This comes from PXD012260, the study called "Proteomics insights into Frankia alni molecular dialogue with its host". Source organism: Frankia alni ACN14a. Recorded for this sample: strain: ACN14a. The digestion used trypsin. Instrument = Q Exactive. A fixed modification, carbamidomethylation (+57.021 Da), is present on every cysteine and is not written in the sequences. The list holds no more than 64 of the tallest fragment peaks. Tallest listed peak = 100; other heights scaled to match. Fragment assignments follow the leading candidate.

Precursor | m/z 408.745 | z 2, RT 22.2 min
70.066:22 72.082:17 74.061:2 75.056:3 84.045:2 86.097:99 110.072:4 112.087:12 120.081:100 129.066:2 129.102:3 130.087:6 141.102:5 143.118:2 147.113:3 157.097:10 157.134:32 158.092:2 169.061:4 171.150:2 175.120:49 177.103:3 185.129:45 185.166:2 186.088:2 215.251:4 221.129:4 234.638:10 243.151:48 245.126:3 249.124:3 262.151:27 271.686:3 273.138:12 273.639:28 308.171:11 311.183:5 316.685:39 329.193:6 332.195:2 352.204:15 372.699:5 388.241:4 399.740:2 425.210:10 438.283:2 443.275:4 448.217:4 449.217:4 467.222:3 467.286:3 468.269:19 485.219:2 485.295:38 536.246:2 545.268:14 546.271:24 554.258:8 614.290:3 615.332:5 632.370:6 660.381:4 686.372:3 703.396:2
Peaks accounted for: P immonium at 70.066, L/I immonium at 86.097, R-17 immonium at 112.087, F immonium at 120.081, a2 at 157.134, y1-17 at 158.092, y1 at 175.120, b2 at 185.129, y4-17^2 at 234.638, y4^2 at 243.151, y5-17^2 at 308.171, internal PGR at 311.183, y5^2 at 316.685, b3 at 332.195, y6^2 at 352.204, y3 at 388.241, precursor-18^2 at 399.740, y4-18 at 467.286, y4 at 485.295, y5-17 at 615.332, y5 at 632.370, y6-17 at 686.372, y6 at 703.396
Possible sequences:
* LAFPGRR (0.98)
Formula: C37H61N13O8; Theoretical neutral mass: 815.4766 Da; Bonds covered: 5 of 6; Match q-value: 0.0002; Organism: Frankia alni; Observed mass: 815.475 Da; Stretches of unproven order: G5-R6